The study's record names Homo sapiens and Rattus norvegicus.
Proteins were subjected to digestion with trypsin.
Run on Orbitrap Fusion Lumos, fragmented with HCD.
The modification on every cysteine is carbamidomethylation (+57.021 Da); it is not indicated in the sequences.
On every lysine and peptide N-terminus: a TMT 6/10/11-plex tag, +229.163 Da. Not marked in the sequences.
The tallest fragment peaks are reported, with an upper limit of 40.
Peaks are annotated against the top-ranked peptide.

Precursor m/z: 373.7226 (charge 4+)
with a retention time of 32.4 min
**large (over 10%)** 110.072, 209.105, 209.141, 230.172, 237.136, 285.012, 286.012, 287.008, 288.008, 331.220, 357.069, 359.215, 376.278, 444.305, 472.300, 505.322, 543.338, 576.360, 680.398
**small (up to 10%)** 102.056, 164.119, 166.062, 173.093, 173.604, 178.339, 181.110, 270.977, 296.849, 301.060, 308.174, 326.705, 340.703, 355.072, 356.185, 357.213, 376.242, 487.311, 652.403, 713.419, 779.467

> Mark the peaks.
376.278 [y1]; 505.322 [y2]; 576.360 [y3]; 713.419 [y4]; 357.213 [y4²⁺]; 359.215 [b1]; 472.300 [b2]; 543.338 [b3]; 680.398 [b4]; 340.703 [b4²⁺]; 779.467 [b5]; 487.311 [y2-H2O]; 331.220 [a1]; 444.305 [a2]; 652.403 [a4]; 181.110 [int AH-CO]; 209.105 [int AH]; 209.141 [int HV-CO]; 237.136 [int HV]; 308.174 [int AHV]; 102.056 [immonium E]; 110.072 [immonium H]; 230.172 [cleaved tag]

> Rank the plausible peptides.
1. EIAHVHAEK - 0.99

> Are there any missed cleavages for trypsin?
The peptide contains none.

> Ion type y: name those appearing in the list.
y1, y2, y3 and y4.

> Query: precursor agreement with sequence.
With a calculated m/z of 373.7226, the error comes to +0.1 ppm.